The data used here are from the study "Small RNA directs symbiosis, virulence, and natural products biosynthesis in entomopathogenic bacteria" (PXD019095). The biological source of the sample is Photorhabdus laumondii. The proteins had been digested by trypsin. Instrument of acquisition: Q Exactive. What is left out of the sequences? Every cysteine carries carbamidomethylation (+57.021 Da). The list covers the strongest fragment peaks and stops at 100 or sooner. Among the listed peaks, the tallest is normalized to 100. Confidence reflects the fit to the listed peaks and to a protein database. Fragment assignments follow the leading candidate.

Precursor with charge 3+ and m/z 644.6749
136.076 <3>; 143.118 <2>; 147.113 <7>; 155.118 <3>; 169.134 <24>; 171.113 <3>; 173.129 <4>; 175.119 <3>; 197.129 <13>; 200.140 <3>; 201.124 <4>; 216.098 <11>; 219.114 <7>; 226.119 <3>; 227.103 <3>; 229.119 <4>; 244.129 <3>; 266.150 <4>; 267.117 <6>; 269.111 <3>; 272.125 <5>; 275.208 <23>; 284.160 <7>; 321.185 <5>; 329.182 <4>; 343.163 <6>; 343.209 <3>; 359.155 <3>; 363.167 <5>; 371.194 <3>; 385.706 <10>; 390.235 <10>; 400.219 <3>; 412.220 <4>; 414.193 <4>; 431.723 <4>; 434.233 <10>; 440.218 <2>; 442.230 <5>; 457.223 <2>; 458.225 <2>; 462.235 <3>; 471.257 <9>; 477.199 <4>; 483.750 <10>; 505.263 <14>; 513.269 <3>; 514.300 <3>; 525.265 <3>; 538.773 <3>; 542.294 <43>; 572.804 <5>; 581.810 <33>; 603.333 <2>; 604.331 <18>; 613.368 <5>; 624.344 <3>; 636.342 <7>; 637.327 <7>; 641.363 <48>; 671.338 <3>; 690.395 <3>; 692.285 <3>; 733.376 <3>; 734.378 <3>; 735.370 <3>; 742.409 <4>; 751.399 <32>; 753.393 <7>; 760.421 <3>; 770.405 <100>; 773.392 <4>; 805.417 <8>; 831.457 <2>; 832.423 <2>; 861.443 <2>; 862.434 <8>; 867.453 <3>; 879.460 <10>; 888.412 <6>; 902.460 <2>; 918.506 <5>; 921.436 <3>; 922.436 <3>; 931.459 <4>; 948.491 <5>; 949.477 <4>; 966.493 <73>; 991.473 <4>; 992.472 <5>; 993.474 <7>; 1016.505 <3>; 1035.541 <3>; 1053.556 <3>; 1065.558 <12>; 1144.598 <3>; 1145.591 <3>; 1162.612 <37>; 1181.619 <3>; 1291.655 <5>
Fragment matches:
m/z 147.11: y1
m/z 275.21: y2
m/z 390.24: y3
m/z 505.26: y4
m/z 604.33: y5
m/z 751.40: y6
m/z 879.46: y7
m/z 1065.56: y9
m/z 1162.61: y10
m/z 581.81: y10++
m/z 1291.66: y11
m/z 902.46: y17++
m/z 200.14: b2
m/z 329.18: b3
m/z 400.22: b4
m/z 471.26: b5
m/z 542.29: b6
m/z 641.36: b7
m/z 321.19: b7++
m/z 770.41: b8
m/z 385.71: b8++
m/z 867.45: b9
m/z 434.23: b9++
m/z 1053.56: b11
m/z 1181.62: b12
m/z 244.13: y4-H2O++
m/z 734.38: y6-NH3
m/z 861.44: y7-H2O
m/z 862.43: y7-NH3
m/z 431.72: y7-NH3++
m/z 1144.60: y10-H2O
m/z 1145.59: y10-NH3
m/z 572.80: y10-H2O++
m/z 637.33: y11-H2O++
m/z 525.27: b6-NH3
m/z 1035.54: b11-H2O
m/z 514.30: a6
m/z 613.37: a7
m/z 742.41: a8
m/z 143.12: internal AV-CO
m/z 169.13: internal PV-CO
m/z 171.11: internal AV
m/z 197.13: internal PV
m/z 201.12: internal VE-CO
m/z 216.10: internal SQ
m/z 227.10: internal EP
m/z 229.12: internal VE
m/z 266.15: internal PVS-H2O
m/z 272.13: internal AEA
m/z 284.16: internal PVS
m/z 343.16: internal AEAA
m/z 359.16: internal DDK
m/z 363.17: internal SQF
m/z 371.19: internal AAVE
m/z 412.22: internal PVSQ
m/z 458.23: internal VDDK
m/z 462.24: internal VSQF
m/z 477.20: internal FVDD
m/z 735.37: y6-NH3 13C
Top hit: KAEAAAVEPVSQFVDDKK
Estimated probability: 0.99
Competing matches: none
Chemical formula: C85H138N22O29 | Calculated mass: 1931.0000 Da | Precursor error: +1.5 ppm | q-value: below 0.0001 | Species: Photorhabdus laumondii | Stretches of unproven order: V10-S11
Likely interfering peptide: ENKLDAYIPAR, charge 2, m/z 645.35; its peaks: y1 175.12, y3 343.21, b6 671.34, y6 690.40, y7 805.42, y8 918.51